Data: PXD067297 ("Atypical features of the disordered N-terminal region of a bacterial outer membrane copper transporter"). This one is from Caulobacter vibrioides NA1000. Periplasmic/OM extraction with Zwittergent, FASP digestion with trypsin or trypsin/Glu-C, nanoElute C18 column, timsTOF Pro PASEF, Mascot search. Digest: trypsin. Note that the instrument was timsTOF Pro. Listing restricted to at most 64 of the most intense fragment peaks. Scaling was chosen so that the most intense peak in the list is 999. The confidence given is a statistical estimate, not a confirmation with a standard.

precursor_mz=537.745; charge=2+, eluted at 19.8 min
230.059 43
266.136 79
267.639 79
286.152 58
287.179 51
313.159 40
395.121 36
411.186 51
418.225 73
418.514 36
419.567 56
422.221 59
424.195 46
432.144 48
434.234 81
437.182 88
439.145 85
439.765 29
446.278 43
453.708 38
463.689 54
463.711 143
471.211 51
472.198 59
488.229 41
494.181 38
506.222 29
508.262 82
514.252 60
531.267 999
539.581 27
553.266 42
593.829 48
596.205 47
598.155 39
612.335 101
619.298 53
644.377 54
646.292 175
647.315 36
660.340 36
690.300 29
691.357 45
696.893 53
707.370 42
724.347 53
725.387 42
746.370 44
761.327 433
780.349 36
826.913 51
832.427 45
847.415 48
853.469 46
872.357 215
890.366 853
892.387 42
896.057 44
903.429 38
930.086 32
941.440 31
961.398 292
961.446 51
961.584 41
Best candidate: LAEDDPMQR, 99%
Formula: C43H71N13O17S; Theoretical neutral mass: 1073.4812 Da; Matched intensity: 54%; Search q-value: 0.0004; Species: Caulobacter vibrioides; Stretches of unproven order: P6-R9
Annotated peaks:
230.059 43 unknown
266.136 79 y4^2
267.639 79 unknown
286.152 58 y2-17
287.179 51 unknown
313.159 40 unknown
395.121 36 unknown
411.186 51 b4-18
418.225 73 unknown
418.514 36 unknown
419.567 56 unknown
422.221 59 unknown
424.195 46 unknown
432.144 48 unknown
434.234 81 unknown
437.182 88 unknown
439.145 85 unknown
439.765 29 unknown
446.278 43 unknown
453.708 38 unknown
463.689 54 unknown
463.711 143 unknown
471.211 51 unknown
472.198 59 y8-18^2
488.229 41 unknown
494.181 38 unknown
506.222 29 unknown
508.262 82 unknown
514.252 60 unknown
531.267 999 y4
539.581 27 unknown
553.266 42 unknown
593.829 48 unknown
596.205 47 unknown
598.155 39 unknown
612.335 101 unknown
619.298 53 unknown
644.377 54 unknown
646.292 175 y5
647.315 36 unknown
660.340 36 unknown
690.300 29 unknown
691.357 45 unknown
696.893 53 unknown
707.370 42 unknown
724.347 53 unknown
725.387 42 unknown
746.370 44 unknown
761.327 433 y6
780.349 36 unknown
826.913 51 unknown
832.427 45 unknown
847.415 48 unknown
853.469 46 unknown
872.357 215 y7-18
890.366 853 y7
892.387 42 unknown
896.057 44 unknown
903.429 38 unknown
930.086 32 unknown
941.440 31 unknown
961.398 292 y8
961.446 51 unknown
961.584 41 unknown